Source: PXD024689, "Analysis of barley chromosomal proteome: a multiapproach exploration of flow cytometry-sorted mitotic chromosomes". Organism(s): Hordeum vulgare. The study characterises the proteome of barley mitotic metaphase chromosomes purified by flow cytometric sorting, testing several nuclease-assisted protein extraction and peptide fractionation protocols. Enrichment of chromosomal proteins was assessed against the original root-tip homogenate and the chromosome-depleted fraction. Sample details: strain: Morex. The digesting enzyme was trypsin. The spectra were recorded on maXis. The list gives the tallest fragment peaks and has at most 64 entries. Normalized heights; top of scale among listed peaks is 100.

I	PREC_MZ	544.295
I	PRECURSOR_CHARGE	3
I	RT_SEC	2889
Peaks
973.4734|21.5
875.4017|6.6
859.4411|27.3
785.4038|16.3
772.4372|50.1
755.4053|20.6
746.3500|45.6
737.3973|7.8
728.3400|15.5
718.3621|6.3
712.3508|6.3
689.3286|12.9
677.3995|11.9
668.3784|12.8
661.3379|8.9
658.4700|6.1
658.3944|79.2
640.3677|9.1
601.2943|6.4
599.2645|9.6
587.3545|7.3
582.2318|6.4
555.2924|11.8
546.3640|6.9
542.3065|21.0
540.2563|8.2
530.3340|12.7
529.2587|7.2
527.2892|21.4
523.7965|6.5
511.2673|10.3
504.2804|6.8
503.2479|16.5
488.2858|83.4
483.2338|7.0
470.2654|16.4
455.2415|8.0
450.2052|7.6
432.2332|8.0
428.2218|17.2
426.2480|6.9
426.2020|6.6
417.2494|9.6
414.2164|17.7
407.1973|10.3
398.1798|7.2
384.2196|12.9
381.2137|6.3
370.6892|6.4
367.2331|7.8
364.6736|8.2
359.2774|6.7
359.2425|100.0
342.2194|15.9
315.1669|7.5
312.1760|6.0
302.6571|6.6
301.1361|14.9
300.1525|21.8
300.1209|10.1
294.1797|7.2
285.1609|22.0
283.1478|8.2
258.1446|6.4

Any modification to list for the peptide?
No.

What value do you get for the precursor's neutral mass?
1629.863 Da, calculated as (m/z − 1.00728) × 3.

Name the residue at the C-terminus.
R, that is, arginine.

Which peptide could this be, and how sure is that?
#1 STEKGWGLNLGELAR [firm, 98%]

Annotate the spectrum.
m/z 359.24: y3
m/z 488.29: y4
m/z 658.39: y6
m/z 772.44: y7
m/z 746.35: b7
m/z 859.44: b8
m/z 973.47: b9
m/z 527.29: y5-18
m/z 755.41: y7-17
m/z 414.22: int(GWGL)
m/z 428.22: b4-18
m/z 503.25: b5
m/z 342.22: y3-17
m/z 728.34: b7-18
m/z 689.33: b6
m/z 300.12: b3-18
m/z 661.34: a6
m/z 364.67: b7-18^2
m/z 315.17: int(EKG)
m/z 258.14: int(EK)

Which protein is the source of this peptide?
6-phosphogluconate dehydrogenase, decarboxylating (LOC123407300, A0A8I6YA06), residues 357 to 371.

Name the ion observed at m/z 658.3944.
The annotation at m/z 658.3944 is y6, which stands for the last 6 residues (LGELAR), charge 1+.

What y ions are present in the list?
y3, y4, y6 and y7.

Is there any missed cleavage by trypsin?
1, C-terminal to K4.